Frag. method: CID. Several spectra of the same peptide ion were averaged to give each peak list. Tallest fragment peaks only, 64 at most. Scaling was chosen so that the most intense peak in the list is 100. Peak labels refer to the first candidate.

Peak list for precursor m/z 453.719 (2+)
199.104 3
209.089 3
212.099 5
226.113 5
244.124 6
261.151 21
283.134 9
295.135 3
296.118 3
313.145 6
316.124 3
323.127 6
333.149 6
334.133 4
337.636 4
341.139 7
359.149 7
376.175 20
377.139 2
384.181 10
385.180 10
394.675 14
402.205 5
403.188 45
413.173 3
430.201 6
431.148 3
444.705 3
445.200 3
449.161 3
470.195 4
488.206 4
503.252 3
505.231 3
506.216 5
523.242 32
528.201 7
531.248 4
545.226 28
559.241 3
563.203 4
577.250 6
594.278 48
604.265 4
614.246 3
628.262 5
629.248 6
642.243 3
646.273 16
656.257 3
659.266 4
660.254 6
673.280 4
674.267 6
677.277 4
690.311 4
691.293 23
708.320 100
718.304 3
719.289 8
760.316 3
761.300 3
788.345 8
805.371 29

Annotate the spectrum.
m/z 199.104: b2
m/z 212.099: internal-PN
m/z 244.124: y2-NH3
m/z 261.151: y2
m/z 283.134: internal-PNA
m/z 295.135: b3-H2O
m/z 296.118: b3-NH3
m/z 313.145: b3
m/z 333.149: internal-NAF
m/z 334.133: internal-AFD
m/z 359.149: y3-NH3
m/z 376.175: y3
m/z 377.139: internal-FDN
m/z 384.181: b4
m/z 394.675: y7-NH3^2
m/z 403.188: y7^2
m/z 430.201: internal-PNAF
m/z 444.705: prec-H2O^2
m/z 445.200: prec-NH3^2
m/z 503.252: a5
m/z 505.231: y4-H2O
m/z 506.216: y4-NH3
m/z 523.242: y4
m/z 531.248: b5
m/z 545.226: internal-PNAFD
m/z 577.250: y5-NH3
m/z 594.278: y5
m/z 628.262: b6-H2O
m/z 629.248: b6-NH3
m/z 646.273: b6
m/z 659.266: internal-PNAFDN
m/z 690.311: y6-H2O
m/z 691.293: y6-NH3
m/z 708.320: y6
m/z 760.316: b7
m/z 788.345: y7-NH3
m/z 805.371: y7

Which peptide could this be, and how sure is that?
TPNAFDNK
ID confidence: secure

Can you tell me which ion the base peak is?
The ion at m/z 708.320 is y6, corresponding to the last 6 residues (NAFDNK), charge 1+.

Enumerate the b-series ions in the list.
b2, b3, b4, b5, b6 and b7.

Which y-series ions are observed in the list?
y2, y3, y4, y5, y6 and y7.